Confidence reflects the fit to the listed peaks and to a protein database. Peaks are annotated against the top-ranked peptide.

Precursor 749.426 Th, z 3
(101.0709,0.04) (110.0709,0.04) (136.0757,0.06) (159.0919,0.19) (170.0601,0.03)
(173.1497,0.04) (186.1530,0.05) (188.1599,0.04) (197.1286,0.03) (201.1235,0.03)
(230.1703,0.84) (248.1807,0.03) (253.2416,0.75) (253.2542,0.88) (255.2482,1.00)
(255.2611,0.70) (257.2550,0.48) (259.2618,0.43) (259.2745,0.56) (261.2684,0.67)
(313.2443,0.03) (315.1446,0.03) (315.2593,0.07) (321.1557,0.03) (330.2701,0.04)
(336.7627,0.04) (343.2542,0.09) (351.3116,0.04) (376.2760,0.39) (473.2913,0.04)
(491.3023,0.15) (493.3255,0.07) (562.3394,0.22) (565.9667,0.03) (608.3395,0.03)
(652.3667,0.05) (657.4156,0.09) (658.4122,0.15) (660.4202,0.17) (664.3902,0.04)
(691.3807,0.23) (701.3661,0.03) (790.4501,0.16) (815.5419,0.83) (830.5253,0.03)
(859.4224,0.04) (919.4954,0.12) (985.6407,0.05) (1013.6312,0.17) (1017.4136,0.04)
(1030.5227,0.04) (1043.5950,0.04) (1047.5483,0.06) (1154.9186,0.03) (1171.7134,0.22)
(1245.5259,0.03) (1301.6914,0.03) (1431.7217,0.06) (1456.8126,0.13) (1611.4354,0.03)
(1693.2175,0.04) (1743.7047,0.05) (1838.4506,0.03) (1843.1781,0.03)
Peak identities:
Q immonium	101.0709
W immonium	159.0919
whole tag	230.1703
a1+	315.2593
b1+	343.2542
y1+	376.2760
y2-H2O+	473.2913
y2+	491.3023
y3+	562.3394
b7++	664.3902
y4+	691.3807
y5+	790.4501
b3+	815.5419
y6+	919.4954
a5+	985.6407
b5+	1013.6312
y7-NH3+	1030.5227
y7+	1047.5483
y10+	1431.7217
b8+	1456.8126
Suggested sequence: (tmt)-LK(tmt)DPTWQEVEADK(tmt) (0.99)
Calculated mass: 2245.2563 Da
Explained intensity: 35%
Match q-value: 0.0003
Protein match: Thymidylate kinase (MGAL_10B018140, A0A8B6CD15)
Protein positions: 200-212
Species: Mytilus galloprovincialis
Residues the ladder does not order: K2-D3, P4-T5

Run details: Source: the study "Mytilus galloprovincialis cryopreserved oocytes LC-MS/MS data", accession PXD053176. The biological material was derived from Mytilus galloprovincialis. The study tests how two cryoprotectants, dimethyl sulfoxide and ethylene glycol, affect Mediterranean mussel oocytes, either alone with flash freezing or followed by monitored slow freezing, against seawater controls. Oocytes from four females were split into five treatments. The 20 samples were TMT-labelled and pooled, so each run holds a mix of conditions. Experimental condition: material: oocytes; multiplexed conditions: seawater control, DMSO 1.5 M, ethylene glycol 1.5 M, each cryoprotectant with flash freezing or monitored slow freezing; fraction: 4. Protein cleavage by trypsin. Tandem mass spectra were obtained on LTQ Orbitrap Elite.